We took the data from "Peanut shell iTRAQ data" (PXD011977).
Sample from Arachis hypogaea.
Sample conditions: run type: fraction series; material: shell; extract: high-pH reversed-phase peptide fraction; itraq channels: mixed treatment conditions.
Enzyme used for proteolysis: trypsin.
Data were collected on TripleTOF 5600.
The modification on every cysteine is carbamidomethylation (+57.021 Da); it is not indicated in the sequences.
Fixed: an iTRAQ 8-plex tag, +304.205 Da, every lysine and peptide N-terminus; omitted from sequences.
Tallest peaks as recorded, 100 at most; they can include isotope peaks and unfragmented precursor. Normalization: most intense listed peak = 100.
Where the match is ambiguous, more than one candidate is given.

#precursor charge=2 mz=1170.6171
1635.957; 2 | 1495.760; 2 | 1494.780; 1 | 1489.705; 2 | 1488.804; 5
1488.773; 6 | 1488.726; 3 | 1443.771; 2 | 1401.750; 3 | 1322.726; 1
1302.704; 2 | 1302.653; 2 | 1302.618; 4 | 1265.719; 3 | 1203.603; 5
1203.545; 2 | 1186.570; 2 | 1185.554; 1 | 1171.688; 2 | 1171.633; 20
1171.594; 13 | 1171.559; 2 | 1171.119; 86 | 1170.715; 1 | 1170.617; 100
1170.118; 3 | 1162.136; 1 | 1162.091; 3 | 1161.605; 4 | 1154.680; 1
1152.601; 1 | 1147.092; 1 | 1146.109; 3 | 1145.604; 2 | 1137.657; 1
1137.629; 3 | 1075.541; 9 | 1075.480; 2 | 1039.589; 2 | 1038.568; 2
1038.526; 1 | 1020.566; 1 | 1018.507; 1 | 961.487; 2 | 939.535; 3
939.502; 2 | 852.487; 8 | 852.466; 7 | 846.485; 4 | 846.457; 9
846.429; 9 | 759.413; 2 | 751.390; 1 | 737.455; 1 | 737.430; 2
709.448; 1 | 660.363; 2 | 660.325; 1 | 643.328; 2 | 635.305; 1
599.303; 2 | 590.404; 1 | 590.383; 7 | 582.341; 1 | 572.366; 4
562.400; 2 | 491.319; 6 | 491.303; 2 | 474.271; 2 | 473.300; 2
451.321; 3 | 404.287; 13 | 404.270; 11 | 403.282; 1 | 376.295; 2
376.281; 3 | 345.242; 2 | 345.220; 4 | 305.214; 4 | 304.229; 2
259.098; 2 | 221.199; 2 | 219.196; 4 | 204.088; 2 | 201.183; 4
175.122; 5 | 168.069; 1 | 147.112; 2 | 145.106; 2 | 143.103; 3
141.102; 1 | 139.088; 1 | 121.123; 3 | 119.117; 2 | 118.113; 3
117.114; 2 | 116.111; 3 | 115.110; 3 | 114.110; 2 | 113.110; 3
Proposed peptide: VSVFDSVVQGGDSVWEGLR
Assignment confidence: 99%
Modifications: only the fixed ones; Monoisotopic mass: 2339.2064 Da; Error: +5.6 ppm; Share of listed intensity explained: 66%; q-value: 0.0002
Fragment matches: 1170.617 precursor++; 1171.119 precursor++ M+1; 404.287 b1; 846.457 y7; 1075.541 y10; 852.487 b5; 590.383 b3; 491.319 b2; 1203.603 y11; 175.122 y1; 305.214 tag ion; 1161.605 precursor-H2O++; 345.220 y3; 572.366 b3-H2O; 1162.091 precursor-NH3++; 1488.726 y14; 116.111 reporter ion; 1265.719 b9; 113.110 reporter ion; 115.110 reporter ion; 118.113 reporter ion; 1401.750 y13; 376.281 a1; 114.110 reporter ion; 473.300 b2-H2O; 1186.570 y11-NH3; 660.363 y5; 759.413 y6; 119.117 reporter ion; 961.487 y8; 117.114 reporter ion; 1038.568 b7; 1302.653 y12; 643.328 y5-NH3; 474.271 y4; 562.400 a3; 939.502 b6; 1137.657 b8; 1185.554 y11-H2O; 1494.780 b12; 1018.507 y9; 1322.726 b10; 1020.566 b7-H2O; 737.455 b4